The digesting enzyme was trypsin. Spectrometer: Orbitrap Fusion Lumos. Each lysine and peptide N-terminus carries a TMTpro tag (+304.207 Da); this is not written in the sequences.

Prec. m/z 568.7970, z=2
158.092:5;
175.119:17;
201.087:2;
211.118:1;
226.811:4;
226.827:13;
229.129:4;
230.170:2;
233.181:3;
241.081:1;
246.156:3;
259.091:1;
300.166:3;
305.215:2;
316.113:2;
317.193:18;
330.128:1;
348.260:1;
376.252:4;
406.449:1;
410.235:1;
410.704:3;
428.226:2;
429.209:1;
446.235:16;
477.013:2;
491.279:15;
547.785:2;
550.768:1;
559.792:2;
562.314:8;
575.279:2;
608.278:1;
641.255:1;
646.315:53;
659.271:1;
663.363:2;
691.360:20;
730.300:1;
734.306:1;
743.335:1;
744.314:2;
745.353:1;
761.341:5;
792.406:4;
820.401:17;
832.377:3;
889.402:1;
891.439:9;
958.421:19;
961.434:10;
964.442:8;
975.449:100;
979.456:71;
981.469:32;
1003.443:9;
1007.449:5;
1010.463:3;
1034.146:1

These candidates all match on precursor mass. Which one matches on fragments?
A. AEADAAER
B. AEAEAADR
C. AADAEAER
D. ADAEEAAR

The answer is D. Matched b and y ions per candidate: 5 for A, 3 for B, 5 for C and 13 for D.

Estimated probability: 99%
Peak labels:
- 646.315: y6
- 691.360: b4
- 317.193: y3
- 820.401: b5
- 175.119: y1
- 446.235: y4
- 491.279: b2
- 891.439: b6
- 562.314: b3
- 761.341: y7
- 158.092: y1-NH3
- 229.129: y2-NH3
- 376.252: b1
- 792.406: a5
- 300.166: y3-NH3
- 246.156: y2
- 663.363: a4
- 744.314: y7-NH3
- 316.113: DAE internal
- 575.279: y5
- 305.215: intact tag
- 428.226: y4-H2O
- 559.792: parent-H2O²⁺
- 348.260: a1
- 330.128: AEE internal
- 743.335: y7-H2O
- 429.209: y4-NH3